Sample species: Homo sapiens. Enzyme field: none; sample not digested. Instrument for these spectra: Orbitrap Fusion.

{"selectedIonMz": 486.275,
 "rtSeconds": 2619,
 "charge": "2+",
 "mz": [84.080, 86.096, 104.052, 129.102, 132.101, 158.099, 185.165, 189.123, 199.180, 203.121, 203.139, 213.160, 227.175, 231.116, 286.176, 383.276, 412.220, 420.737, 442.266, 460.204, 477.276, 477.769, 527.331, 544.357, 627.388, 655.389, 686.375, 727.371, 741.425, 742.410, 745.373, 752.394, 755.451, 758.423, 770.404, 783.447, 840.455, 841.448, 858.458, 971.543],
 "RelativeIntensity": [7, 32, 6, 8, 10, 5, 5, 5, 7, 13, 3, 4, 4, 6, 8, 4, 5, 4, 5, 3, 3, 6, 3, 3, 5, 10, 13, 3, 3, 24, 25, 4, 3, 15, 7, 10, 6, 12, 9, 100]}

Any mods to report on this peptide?
No, nothing to report.

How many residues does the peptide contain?
The peptide is 9 residues long.

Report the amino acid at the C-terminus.
L/I, leucine or isoleucine.

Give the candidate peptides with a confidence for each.
#1 ILKEDSPGL - probable
#2 LLSSGEVPGL - unlikely
Different peptides fit this precursor.

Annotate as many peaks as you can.
971.543  prec
86.096  imm(L/I)
745.373  y7
686.375  b6
132.101  y1
858.458  y8
286.176  y3
199.180  a2
84.080  imm(K-NH3)
189.123  y2
227.175  b2
460.204  internal-KEDS

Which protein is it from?
Mediator of RNA polymerase II transcription subunit 1 (MED1, Q15648), residues 429 to 437.

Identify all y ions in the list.
y1, y2, y3, y7 and y8.